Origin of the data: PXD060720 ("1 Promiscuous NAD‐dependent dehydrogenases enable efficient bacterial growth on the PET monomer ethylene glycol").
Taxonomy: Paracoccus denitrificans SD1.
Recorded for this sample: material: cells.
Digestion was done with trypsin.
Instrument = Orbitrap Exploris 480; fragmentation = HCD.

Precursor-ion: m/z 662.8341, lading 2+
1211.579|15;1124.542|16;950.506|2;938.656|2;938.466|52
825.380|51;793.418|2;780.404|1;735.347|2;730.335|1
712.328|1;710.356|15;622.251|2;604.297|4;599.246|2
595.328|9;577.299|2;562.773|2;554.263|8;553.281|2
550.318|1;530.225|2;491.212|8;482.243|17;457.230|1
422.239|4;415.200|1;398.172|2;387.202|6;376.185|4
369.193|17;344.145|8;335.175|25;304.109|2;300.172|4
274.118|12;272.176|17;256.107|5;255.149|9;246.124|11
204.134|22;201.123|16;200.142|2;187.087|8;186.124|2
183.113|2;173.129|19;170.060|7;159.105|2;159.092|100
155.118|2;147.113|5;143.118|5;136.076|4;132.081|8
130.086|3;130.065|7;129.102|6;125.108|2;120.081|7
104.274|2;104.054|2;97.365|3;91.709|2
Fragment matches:
- 147.113: y1 +K
- 204.134: y2 +G
- 335.175: y3 +M
- 482.243: y4 +F
- 595.328: y5 +L
- 710.356: y6 +D
- 825.380: y7 +D
- 938.466: y8 +L
- 1124.542: y9 +W
- 562.773: y9^2+
- 1211.579: y10 +S
- 201.123: b2 +LS
- 387.202: b3 +W
- 730.335: b6 +LDD
- 129.102: y1-H2O
- 130.086: y1-NH3
- 186.124: y2-H2O
- 554.263: y9-NH3^2+
- 183.113: b2-H2O
- 369.193: b3-H2O
- 712.328: b6-H2O
- 173.129: a2
- 246.124: internal SW-CO
- 256.107: internal SW-H2O
- 272.176: internal WL-CO
- 274.118: internal SW
- 300.172: internal WL
- 344.145: internal LDD
- 376.185: internal DLF
- 415.200: internal WLD
- 457.230: internal LDDL
- 491.212: internal DDLF
- 530.225: internal WLDD
- 104.054: immonium M
- 120.081: immonium F
- 159.092: immonium W
Top hit: LSWLDDLFMGK [99%]
Modifications: none; Formula: C62H93N13O17S; Share of listed intensity explained: 85%; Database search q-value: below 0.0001; Order taken from the database: none